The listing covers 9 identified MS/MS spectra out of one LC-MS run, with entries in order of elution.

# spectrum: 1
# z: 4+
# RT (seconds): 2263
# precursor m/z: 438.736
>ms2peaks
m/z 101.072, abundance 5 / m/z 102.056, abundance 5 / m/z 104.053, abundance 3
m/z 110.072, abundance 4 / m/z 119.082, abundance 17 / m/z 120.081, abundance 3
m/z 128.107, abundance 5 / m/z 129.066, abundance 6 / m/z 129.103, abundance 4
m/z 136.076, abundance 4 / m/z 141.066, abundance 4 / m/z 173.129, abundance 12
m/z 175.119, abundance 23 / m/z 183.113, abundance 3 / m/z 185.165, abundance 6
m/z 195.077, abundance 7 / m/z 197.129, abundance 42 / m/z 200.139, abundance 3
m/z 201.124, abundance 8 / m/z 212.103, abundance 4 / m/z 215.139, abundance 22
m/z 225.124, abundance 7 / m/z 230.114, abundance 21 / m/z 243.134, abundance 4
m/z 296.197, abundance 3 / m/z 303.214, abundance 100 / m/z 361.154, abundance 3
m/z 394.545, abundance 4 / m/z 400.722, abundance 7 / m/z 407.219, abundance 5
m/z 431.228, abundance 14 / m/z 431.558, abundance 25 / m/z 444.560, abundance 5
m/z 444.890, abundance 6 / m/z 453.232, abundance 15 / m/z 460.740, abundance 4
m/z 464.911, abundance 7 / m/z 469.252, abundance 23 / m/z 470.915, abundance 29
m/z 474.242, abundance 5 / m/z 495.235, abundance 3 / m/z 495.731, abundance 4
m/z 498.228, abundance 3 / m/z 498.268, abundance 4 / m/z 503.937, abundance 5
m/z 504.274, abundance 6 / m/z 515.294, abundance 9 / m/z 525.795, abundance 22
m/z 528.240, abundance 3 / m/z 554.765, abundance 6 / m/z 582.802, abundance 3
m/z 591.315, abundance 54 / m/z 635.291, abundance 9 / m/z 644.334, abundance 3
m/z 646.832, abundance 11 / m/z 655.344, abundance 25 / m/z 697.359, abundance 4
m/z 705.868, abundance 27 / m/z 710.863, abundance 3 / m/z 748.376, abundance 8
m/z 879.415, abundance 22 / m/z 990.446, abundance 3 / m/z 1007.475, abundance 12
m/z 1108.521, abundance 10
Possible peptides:
1. ELVTQMIHREPDKR [0.99]
Elemental formula: C74H126N24O23S | Calculated mass: 1750.9148 Da | Intensity explained: 64% | Protein's organism: Homo sapiens | Order taken from the database: E1-L2, P11-D12
Annotated peaks: 101.07 -> Q immonium, 102.06 -> a1, 104.05 -> M immonium, 110.07 -> H immonium, 173.13 -> int(VT-CO), 175.12 -> y1, 183.11 -> int(VT-H2O), 201.12 -> int(VT), 212.10 -> int(TQ-H2O), 215.14 -> a2, 225.12 -> b2-H2O, 230.11 -> int(TQ), 243.13 -> b2, 303.21 -> y2, 361.15 -> int(TQM), 394.55 -> y9^3+, 400.72 -> y6^2+, 460.74 -> y7-NH3^2+, 469.25 -> y7^2+, 470.92 -> y11^3+, 474.24 -> int(TQMI), 498.23 -> int(REPD), 498.27 -> y4-NH3, 503.94 -> y12^3+, 504.27 -> y12^3+ 13C, 515.29 -> y4, 525.80 -> y8^2+, 582.80 -> y9-NH3^2+, 591.32 -> y9^2+, 644.33 -> y5, 646.83 -> y10-NH3^2+, 655.34 -> y10^2+, 697.36 -> y11-NH3^2+, 705.87 -> y11^2+

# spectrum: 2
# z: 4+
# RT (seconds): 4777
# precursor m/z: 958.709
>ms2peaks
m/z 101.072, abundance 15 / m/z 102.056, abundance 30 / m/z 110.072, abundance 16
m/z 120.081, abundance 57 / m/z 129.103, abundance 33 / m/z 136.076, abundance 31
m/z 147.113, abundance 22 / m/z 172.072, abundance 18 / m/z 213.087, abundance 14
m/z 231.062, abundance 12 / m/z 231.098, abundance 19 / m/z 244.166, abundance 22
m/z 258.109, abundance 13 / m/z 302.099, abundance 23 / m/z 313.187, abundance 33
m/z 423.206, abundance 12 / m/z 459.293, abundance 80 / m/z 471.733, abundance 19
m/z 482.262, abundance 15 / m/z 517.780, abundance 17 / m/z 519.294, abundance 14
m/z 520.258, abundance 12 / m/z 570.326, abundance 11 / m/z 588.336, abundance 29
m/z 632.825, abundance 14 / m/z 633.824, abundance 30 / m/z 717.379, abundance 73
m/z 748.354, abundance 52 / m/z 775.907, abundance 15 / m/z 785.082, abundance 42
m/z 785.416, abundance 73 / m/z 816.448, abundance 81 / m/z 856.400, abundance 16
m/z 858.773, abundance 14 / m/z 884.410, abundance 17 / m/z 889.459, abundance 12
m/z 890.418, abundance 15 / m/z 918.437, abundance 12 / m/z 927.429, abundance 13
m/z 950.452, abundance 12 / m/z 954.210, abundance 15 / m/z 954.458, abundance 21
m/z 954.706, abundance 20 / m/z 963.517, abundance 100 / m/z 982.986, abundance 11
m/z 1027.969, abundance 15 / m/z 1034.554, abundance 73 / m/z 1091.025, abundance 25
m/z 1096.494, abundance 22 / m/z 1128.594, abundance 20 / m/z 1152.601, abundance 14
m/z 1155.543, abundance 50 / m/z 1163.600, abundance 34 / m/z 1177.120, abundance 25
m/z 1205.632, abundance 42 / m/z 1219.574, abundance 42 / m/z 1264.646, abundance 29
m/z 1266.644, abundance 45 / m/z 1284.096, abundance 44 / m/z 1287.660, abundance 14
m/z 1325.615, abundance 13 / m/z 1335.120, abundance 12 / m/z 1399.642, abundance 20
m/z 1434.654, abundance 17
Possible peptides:
1. NGSFWRPPPLNPYLHGMSEEQETEAFVEEPSKK with an M+1 precursor [0.90]
Elemental formula: C172H252N44O54S | Calculated mass: 3829.8046 Da | Intensity explained: 78% | Protein's organism: Homo sapiens | Order taken from the database: N1-G2, S3-R6, P12-L14, G16-M17, P30-K32
Annotated peaks: 101.07 -> Q immonium, 102.06 -> E immonium, 110.07 -> H immonium, 120.08 -> F immonium, 129.10 -> y1-H2O, 136.08 -> Y immonium, 147.11 -> y1, 172.07 -> b2, 213.09 -> int(ET-H2O), 231.10 -> int(ET), 258.11 -> int(EQ), 313.19 -> int(PSK), 423.21 -> b7^2+, 459.29 -> y4, 471.73 -> b8^2+, 482.26 -> y8^2+, 517.78 -> y9^2+, 519.29 -> int(PPPLN), 520.26 -> b9^2+, 570.33 -> y5-H2O, 588.34 -> y5, 632.83 -> y11^2+, 633.82 -> b11^2+, 717.38 -> y6, 748.35 -> b6, 816.45 -> y7, 856.40 -> b22^3+, 890.42 -> y15^2+, 954.21 -> precursor-NH3^4+, 954.46 -> precursor-NH3^4+ 13C, 954.71 -> precursor-NH3^4+ 13C2, 963.52 -> y8, 982.99 -> b17^2+, 1027.97 -> y18^2+, 1034.55 -> y9, 1091.03 -> b19^2+, 1096.49 -> y19^2+, 1152.60 -> b10, 1155.54 -> b20^2+, 1163.60 -> y10, 1219.57 -> b21^2+, 1264.65 -> y11, 1266.64 -> b11, 1284.10 -> b22^2+, 1325.62 -> b23-H2O^2+, 1434.65 -> b25^2+

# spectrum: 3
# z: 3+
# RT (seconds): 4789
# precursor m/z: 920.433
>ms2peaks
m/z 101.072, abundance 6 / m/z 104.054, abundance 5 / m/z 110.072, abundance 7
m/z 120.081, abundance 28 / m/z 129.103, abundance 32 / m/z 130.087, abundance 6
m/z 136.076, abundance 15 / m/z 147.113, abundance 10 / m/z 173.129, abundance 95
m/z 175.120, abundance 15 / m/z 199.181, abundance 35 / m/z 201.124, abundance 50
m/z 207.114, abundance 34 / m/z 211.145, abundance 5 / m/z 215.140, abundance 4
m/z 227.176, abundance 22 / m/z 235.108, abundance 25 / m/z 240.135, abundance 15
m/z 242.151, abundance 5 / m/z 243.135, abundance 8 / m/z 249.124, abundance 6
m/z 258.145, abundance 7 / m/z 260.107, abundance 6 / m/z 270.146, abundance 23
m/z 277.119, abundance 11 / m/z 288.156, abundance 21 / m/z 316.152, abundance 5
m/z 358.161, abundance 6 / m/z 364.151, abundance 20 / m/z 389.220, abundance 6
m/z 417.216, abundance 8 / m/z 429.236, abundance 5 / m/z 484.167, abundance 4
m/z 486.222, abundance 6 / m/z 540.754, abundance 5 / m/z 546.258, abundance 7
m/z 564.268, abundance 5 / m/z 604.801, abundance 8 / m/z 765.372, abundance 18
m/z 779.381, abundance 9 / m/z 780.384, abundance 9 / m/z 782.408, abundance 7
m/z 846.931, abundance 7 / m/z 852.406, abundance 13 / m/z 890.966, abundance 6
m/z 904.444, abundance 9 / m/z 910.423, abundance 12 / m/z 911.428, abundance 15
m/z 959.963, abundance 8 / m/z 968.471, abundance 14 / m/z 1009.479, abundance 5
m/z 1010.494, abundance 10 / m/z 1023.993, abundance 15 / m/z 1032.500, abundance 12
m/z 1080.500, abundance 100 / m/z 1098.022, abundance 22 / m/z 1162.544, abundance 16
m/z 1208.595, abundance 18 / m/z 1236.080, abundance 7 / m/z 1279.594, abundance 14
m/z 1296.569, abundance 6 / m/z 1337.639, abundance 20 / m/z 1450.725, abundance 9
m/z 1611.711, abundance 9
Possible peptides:
1. SLSFEMQQDELIEKPMSPMQYAR with an M+1 precursor [0.90]
Elemental formula: C119H188N30O39S3 | Calculated mass: 2757.2812 Da | Intensity explained: 83% | Protein's organism: Homo sapiens | Order taken from the database: S1-L2, P15-M16, P18-A22
Annotated peaks: 101.07 -> Q immonium, 104.05 -> M immonium, 120.08 -> F immonium, 136.08 -> Y immonium, 173.13 -> a2, 175.12 -> y1, 199.18 -> int(LI-CO), 201.12 -> b2, 207.11 -> int(SF-CO), 215.14 -> int(EL-CO), 227.18 -> int(LI), 235.11 -> int(SF), 240.14 -> int(EK-H2O), 243.14 -> int(EL), 249.12 -> int(FE-CO), 258.15 -> int(EK), 260.11 -> int(MQ), 270.15 -> b3-H2O, 277.12 -> int(FE), 288.16 -> b3, 358.16 -> int(DEL), 364.15 -> int(SFE), 417.22 -> b4-H2O, 486.22 -> int(QDEL), 540.75 -> y9^2+, 546.26 -> b5-H2O, 564.27 -> b5, 604.80 -> y10^2+, 765.37 -> y6, 782.41 -> y13^2+, 846.93 -> y14^2+, 852.41 -> y7, 904.44 -> y15^2+, 959.96 -> y16-NH3^2+, 968.47 -> y16^2+, 1023.99 -> y17-NH3^2+, 1032.50 -> y17^2+, 1080.50 -> y9, 1098.02 -> y18^2+, 1162.54 -> y19^2+, 1208.60 -> y10, 1236.08 -> y20^2+, 1279.59 -> y21^2+, 1337.64 -> y11, 1450.73 -> y12

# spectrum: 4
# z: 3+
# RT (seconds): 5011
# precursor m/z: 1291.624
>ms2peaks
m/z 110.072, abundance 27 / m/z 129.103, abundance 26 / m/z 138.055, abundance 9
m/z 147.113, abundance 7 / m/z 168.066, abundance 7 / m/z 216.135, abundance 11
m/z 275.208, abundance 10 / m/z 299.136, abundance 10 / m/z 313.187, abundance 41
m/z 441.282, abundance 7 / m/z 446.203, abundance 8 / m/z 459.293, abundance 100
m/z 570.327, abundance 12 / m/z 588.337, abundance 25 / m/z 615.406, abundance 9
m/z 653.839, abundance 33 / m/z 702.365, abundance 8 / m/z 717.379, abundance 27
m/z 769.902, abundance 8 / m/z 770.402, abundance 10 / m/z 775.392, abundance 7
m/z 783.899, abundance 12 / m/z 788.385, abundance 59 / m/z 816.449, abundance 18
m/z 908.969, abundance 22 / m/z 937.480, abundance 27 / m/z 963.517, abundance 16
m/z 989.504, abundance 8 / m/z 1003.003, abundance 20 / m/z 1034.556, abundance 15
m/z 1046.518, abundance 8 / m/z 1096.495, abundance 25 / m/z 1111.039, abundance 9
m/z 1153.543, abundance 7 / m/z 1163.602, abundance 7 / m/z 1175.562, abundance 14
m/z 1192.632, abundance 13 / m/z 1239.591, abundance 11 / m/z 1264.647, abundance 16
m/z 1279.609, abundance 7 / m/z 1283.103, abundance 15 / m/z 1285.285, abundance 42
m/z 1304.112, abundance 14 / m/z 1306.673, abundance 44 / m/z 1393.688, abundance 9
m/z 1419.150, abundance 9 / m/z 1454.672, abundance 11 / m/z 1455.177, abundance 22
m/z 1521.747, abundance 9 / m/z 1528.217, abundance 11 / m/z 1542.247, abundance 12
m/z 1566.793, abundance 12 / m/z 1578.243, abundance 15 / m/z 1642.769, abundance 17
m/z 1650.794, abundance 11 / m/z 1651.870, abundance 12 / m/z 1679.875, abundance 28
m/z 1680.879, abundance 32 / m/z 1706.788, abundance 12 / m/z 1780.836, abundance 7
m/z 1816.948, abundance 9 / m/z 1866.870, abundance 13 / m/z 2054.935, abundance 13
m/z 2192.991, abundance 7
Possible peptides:
1. [+42.0106]-NGSFWRPPPLNPYLHGMSEEQETEAFVEEPSKK [0.90]
Elemental formula: C174H254N44O55S | Calculated mass: 3871.8152 Da | Intensity explained: 43% | Protein's organism: Homo sapiens | Order taken from the database: G2-R6, P7-N11, P12-L14, G16-M17, S18-E19, P30-S31
Annotated peaks: 110.07 -> H immonium, 129.10 -> y1-H2O, 147.11 -> y1, 275.21 -> y2, 313.19 -> int(PSK), 441.28 -> y4-H2O, 459.29 -> y4, 570.33 -> y5-H2O, 588.34 -> y5, 717.38 -> y6, 816.45 -> y7, 963.52 -> y8, 1034.56 -> y9, 1096.50 -> y19^2+, 1163.60 -> y10, 1239.59 -> y32^3+, 1264.65 -> y11, 1283.10 -> y22^2+, 1393.69 -> y12, 1521.75 -> y13, 1542.25 -> y27^2+, 1650.79 -> y14, 1866.87 -> y16, 2054.94 -> y18

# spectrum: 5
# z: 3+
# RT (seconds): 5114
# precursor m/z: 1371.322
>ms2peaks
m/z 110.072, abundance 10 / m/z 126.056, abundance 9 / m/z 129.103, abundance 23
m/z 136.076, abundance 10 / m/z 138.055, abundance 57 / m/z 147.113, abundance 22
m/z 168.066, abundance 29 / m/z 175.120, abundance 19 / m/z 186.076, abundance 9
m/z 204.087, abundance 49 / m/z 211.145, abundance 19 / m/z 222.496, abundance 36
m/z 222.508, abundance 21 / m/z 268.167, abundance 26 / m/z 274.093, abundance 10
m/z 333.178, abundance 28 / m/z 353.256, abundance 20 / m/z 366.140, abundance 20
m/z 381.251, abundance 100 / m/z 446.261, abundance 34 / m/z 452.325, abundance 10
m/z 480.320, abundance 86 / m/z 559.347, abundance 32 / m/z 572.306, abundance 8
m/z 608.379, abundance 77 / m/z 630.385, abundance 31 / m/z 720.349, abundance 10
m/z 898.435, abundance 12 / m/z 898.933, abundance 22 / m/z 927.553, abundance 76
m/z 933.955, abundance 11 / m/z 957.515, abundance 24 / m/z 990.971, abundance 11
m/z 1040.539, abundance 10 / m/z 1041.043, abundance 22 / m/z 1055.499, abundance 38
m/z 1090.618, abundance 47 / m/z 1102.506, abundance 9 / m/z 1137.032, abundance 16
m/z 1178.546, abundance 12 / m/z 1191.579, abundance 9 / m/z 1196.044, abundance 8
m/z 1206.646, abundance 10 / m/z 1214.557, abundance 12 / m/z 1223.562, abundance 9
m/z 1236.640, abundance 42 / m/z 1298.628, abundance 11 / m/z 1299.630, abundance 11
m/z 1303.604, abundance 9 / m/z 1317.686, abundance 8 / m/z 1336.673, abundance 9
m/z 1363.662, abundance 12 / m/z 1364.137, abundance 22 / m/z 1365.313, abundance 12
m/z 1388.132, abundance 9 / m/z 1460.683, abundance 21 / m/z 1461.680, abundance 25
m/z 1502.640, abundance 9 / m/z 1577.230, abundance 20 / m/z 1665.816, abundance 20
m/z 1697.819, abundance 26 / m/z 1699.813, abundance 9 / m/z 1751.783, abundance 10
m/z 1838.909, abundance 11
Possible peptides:
1. [+42.0106]-LGGLVQPHDGQC[+57.0215]HLNEANEYTASNQMDYPSLALLGEK [0.90]
Elemental formula: C176H271N49O61S2 | Calculated mass: 4110.9051 Da | Intensity explained: 27% | Protein's organism: Homo sapiens | Order taken from the database: L1-Q6, P7-D9, G10-A22, S23-Q25, M26-D27, P29-L31, G35-E36
Annotated peaks: 110.07 -> H immonium, 129.10 -> y1-H2O, 136.08 -> Y immonium, 147.11 -> y1, 333.18 -> y3, 446.26 -> y4, 559.35 -> y5, 630.39 -> y6, 927.55 -> y9, 1090.62 -> y10, 1336.67 -> y12, 1365.31 -> precursor-H2O^3+, 1502.64 -> b27-H2O^2+, 1577.23 -> y28^2+, 1665.82 -> y15, 1751.78 -> y31^2+

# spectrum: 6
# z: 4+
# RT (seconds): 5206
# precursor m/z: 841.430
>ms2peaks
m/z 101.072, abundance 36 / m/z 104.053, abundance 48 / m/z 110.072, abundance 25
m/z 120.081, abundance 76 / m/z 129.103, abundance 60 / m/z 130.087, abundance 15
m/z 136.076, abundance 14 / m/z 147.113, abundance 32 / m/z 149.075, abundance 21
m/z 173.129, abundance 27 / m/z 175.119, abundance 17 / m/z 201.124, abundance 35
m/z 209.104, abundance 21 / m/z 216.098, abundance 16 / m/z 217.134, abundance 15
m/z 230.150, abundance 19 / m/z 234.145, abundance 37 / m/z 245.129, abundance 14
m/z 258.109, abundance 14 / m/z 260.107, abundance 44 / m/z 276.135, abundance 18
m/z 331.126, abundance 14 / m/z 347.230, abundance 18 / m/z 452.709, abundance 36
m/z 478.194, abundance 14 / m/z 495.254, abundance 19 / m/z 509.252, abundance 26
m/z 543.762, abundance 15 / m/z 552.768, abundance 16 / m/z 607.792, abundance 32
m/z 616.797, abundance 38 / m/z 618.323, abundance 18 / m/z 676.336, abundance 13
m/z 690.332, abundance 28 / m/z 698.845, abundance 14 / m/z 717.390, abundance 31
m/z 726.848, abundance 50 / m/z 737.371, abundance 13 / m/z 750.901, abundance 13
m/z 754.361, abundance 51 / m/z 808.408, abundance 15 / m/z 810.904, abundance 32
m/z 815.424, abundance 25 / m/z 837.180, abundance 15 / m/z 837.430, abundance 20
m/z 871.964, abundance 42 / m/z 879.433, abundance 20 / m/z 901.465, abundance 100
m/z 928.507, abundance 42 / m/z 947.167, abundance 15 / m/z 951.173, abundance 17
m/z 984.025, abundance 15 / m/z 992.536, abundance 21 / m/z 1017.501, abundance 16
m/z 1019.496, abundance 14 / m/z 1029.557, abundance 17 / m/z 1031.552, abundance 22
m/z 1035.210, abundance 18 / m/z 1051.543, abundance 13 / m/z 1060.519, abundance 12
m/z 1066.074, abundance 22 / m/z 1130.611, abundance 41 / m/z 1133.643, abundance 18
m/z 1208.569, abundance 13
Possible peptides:
1. MQLEHHQLSQFQLLEQEITKPVENDISK [0.99]
Elemental formula: C147H236N40O48S | Calculated mass: 3361.6976 Da | Intensity explained: 74% | Protein's organism: Homo sapiens | Order taken from the database: M1-Q2, L3-Q7, Q16-E17, P21-D25
Annotated peaks: 101.07 -> Q immonium, 104.05 -> M immonium, 110.07 -> H immonium, 120.08 -> F immonium, 129.10 -> y1-H2O, 130.09 -> y1-NH3, 147.11 -> y1, 173.13 -> int(LS-CO), 201.12 -> int(LS), 216.10 -> int(SQ), 230.15 -> int(TK), 234.15 -> y2, 258.11 -> int(EQ), 260.11 -> b2, 276.14 -> int(QF), 347.23 -> y3, 452.71 -> b7^2+, 509.25 -> b8^2+, 543.76 -> b9-H2O^2+, 552.77 -> b9^2+, 607.79 -> b10-H2O^2+, 616.80 -> b10^2+, 690.33 -> b11^2+, 750.90 -> y13^2+, 754.36 -> b12^2+, 810.90 -> b13^2+, 815.42 -> y14^2+, 837.18 -> precursor-NH3^4+, 837.43 -> precursor-NH3^4+ 13C, 871.96 -> y15^2+, 901.47 -> y8, 928.51 -> y16^2+, 984.03 -> y17-NH3^2+, 992.54 -> y17^2+, 1017.50 -> b8, 1029.56 -> y9, 1035.21 -> y26^3+, 1060.52 -> b17^2+, 1066.07 -> y18^2+, 1130.61 -> y10

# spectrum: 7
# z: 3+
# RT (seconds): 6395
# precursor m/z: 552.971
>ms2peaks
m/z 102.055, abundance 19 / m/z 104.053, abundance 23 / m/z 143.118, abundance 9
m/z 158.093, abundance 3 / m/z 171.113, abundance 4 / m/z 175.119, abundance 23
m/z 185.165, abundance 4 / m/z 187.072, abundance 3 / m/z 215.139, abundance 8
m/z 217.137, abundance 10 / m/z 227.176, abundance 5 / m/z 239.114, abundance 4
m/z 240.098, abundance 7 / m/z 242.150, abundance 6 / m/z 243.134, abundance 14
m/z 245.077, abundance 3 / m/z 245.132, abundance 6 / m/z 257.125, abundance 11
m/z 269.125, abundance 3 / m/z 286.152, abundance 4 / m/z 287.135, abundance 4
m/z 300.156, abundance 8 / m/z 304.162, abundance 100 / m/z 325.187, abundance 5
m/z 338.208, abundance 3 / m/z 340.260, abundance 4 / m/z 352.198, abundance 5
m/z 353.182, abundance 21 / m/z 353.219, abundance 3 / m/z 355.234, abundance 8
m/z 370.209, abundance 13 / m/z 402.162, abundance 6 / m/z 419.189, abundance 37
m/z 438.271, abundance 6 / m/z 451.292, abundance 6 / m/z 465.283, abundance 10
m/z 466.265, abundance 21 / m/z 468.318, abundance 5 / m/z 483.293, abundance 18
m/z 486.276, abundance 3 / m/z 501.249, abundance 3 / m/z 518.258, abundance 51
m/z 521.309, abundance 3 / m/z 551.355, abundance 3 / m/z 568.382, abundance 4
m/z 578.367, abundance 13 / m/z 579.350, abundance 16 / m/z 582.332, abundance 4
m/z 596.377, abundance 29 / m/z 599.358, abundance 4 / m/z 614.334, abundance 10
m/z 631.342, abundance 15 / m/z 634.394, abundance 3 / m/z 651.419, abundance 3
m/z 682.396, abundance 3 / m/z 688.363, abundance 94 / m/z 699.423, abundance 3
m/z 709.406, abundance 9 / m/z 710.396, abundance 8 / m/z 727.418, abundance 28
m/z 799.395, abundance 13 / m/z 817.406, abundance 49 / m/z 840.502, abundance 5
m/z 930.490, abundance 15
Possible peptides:
1. QQLLLMLEGLVDER [0.99]
Elemental formula: C72H125N19O23S | Calculated mass: 1655.8916 Da | Intensity explained: 92% | Protein's organism: Homo sapiens | Order taken from the database: none
Annotated peaks: 102.06 -> E immonium, 104.05 -> M immonium, 143.12 -> int(GL-CO), 158.09 -> y1-NH3, 171.11 -> int(GL), 175.12 -> y1, 187.07 -> int(EG), 215.14 -> int(LE-CO), 217.14 -> int(LM-CO), 227.18 -> int(LL), 239.11 -> b2-H2O, 240.10 -> b2-NH3, 242.15 -> int(QL), 243.13 -> int(LE), 245.08 -> int(DE), 245.13 -> int(LM), 257.13 -> b2, 286.15 -> y2-H2O, 287.14 -> y2-NH3, 300.16 -> int(LEG), 304.16 -> y2, 340.26 -> int(LLL), 352.20 -> b3-H2O, 353.18 -> b3-NH3, 355.23 -> int(QLL), 370.21 -> b3, 402.16 -> y3-NH3, 419.19 -> y3, 465.28 -> b4-H2O, 466.27 -> b4-NH3, 468.32 -> int(QLLL), 483.29 -> b4, 518.26 -> y4, 568.38 -> a5, 578.37 -> b5-H2O, 579.35 -> b5-NH3, 596.38 -> b5, 631.34 -> y5, 688.36 -> y6, 699.42 -> a6, 709.41 -> b6-H2O, 710.40 -> b6-NH3, 727.42 -> b6, 799.40 -> y7-H2O, 817.41 -> y7, 840.50 -> b7, 930.49 -> y8

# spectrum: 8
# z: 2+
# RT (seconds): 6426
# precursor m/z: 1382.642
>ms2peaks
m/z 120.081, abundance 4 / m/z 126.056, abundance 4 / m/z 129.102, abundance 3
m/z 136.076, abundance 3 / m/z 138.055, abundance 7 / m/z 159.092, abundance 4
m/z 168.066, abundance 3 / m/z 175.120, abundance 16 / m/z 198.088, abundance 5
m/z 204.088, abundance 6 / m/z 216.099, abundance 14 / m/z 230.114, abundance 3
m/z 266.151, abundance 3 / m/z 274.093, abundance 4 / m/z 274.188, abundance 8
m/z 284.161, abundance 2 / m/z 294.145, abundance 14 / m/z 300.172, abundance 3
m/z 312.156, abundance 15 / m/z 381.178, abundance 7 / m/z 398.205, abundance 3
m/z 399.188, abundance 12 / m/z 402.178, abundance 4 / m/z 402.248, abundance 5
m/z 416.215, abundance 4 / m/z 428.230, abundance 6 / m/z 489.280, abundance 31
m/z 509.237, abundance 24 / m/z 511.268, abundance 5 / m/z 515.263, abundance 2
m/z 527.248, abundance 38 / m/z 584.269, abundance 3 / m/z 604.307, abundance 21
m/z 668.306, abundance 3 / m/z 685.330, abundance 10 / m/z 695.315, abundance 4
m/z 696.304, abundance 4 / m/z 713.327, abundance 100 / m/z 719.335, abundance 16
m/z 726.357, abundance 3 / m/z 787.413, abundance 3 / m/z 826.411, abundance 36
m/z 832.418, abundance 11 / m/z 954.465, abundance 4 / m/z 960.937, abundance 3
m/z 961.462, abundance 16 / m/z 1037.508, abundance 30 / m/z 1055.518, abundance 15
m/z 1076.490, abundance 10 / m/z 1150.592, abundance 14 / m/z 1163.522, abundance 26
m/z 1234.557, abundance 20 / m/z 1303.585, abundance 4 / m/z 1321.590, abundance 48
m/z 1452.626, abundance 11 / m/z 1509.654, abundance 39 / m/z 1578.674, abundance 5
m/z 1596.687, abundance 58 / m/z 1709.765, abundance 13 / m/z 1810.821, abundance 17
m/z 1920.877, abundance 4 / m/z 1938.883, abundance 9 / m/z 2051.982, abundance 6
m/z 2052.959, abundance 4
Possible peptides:
1. [-17.0265]-QTVSQWLQTLSGMSASDELDDSQVR [0.99]
Elemental formula: C115H182N32O45S | Calculated mass: 2763.2658 Da | Intensity explained: 92% | Protein's organism: Homo sapiens | Order taken from the database: Q1-V3
Annotated peaks: 159.09 -> W immonium, 175.12 -> y1, 198.09 -> int(SQ-H2O), 216.10 -> int(SQ), 230.11 -> int(QT), 274.19 -> y2, 284.16 -> a3, 294.15 -> b3-H2O, 300.17 -> int(WL), 312.16 -> b3, 381.18 -> b4-H2O, 399.19 -> b4, 402.18 -> int(SQW), 402.25 -> y3, 416.22 -> int(TVSQ), 428.23 -> int(QWL), 489.28 -> y4, 509.24 -> b5-H2O, 515.26 -> int(SQWL), 527.25 -> b5, 604.31 -> y5, 685.33 -> a6, 695.32 -> b6-H2O, 696.30 -> b6-NH3, 713.33 -> b6, 719.34 -> y6, 826.41 -> b7, 832.42 -> y7, 954.47 -> b8, 960.94 -> y18-H2O^2+, 961.46 -> y8, 1037.51 -> b9-H2O, 1055.52 -> b9, 1076.49 -> y9, 1150.59 -> b10-H2O, 1163.52 -> y10, 1234.56 -> y11, 1303.59 -> y12-H2O, 1321.59 -> y12, 1452.63 -> y13, 1509.65 -> y14, 1578.67 -> y15-H2O, 1596.69 -> y15, 1709.77 -> y16, 1810.82 -> y17, 1920.88 -> y18-H2O, 1938.88 -> y18

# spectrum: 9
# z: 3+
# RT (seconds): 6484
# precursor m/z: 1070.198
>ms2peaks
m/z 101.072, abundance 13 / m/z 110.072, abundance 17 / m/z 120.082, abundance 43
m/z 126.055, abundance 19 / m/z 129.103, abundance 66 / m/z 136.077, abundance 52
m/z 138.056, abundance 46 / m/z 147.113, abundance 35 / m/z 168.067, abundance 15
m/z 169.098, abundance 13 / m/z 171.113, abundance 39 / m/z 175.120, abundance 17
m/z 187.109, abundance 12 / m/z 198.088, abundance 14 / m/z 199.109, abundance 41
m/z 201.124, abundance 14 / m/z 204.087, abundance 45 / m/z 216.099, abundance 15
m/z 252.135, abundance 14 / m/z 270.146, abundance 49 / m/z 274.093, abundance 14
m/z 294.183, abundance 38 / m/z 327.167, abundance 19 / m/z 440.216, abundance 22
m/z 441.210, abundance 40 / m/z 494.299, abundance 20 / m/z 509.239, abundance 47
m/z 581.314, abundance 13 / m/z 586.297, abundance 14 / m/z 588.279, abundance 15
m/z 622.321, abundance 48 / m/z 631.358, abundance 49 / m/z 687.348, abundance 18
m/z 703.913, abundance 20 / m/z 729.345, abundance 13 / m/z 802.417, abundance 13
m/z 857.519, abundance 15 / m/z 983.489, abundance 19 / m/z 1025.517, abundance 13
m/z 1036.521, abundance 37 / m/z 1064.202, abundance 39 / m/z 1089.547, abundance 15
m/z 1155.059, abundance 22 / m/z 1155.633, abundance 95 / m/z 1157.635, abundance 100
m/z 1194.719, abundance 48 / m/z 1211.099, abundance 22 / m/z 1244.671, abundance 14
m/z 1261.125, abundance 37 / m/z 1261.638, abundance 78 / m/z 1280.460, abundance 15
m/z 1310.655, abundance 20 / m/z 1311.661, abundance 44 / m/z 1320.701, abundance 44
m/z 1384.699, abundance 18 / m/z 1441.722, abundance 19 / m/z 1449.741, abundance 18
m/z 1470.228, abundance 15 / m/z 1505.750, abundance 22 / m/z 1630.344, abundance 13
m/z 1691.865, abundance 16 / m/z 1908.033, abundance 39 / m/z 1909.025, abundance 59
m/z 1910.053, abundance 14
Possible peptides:
1. TPAGNFVTLEEGKGDLEEYGQDLLHTVFK with an M+1 precursor [0.90]
Elemental formula: C144H219N35O48 | Calculated mass: 3206.5772 Da | Intensity explained: 48% | Protein's organism: Homo sapiens | Order taken from the database: T1-P2, T8-E10, E11-D15, L16-E17, G20-D22, T26-V27
Annotated peaks: 101.07 -> Q immonium, 110.07 -> H immonium, 120.08 -> F immonium, 129.10 -> y1-H2O, 136.08 -> Y immonium, 147.11 -> y1, 169.10 -> int(PA), 171.11 -> a2, 199.11 -> b2, 201.12 -> int(VT), 252.14 -> b3-H2O, 270.15 -> b3, 294.18 -> y2, 327.17 -> b4, 441.21 -> b5, 494.30 -> y4, 586.30 -> int(PAGNFV), 588.28 -> b6, 631.36 -> y5, 687.35 -> b7, 857.52 -> y7, 1064.20 -> precursor-NH3^3+, 1089.55 -> y19^2+, 1157.64 -> y10, 1261.13 -> y22^2+, 1310.66 -> y23^2+, 1320.70 -> y11, 1449.74 -> y12, 1691.87 -> y14

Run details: The sample was sourced from Homo sapiens. Conditions of this sample: material: bladder tissue; method: LC-MS/MS, Q Exactive HF. Enzyme used for proteolysis: trypsin. Fragmentation = HCD.